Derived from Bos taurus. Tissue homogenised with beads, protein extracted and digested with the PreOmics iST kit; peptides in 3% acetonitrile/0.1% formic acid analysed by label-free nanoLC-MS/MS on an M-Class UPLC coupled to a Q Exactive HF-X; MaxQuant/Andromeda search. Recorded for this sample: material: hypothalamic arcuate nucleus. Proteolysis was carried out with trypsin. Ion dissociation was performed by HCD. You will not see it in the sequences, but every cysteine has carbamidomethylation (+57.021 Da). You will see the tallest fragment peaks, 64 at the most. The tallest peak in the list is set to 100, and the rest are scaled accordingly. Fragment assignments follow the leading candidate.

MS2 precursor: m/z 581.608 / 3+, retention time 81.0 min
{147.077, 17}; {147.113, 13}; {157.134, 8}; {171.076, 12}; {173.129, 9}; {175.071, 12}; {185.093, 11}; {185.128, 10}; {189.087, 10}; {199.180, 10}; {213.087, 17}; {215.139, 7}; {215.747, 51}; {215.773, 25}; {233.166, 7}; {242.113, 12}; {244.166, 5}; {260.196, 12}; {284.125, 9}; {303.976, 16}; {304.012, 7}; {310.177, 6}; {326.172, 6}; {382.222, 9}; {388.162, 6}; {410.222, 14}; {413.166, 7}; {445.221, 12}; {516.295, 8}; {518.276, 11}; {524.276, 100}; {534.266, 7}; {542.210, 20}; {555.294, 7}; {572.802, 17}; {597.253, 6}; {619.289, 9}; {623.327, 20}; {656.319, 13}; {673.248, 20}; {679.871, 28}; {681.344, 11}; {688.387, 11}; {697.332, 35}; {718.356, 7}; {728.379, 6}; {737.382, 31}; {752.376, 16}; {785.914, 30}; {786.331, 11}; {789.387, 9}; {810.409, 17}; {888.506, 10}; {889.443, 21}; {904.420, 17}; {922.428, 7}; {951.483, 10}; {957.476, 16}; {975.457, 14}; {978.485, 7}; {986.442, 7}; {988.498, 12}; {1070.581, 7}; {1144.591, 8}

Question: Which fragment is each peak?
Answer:
697.332	y5
673.248	b6
542.210	b5
810.409	y6
147.077	y2-17^2
957.476	y7
147.113	y1
786.331	b7
284.125	b3
413.166	b4
1070.581	y8
534.266	y4
310.177	y2

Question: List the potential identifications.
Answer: PADEEMLFIYSHYK, probability 98%

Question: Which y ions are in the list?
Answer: y1, y2, y4, y5, y6, y7 and y8.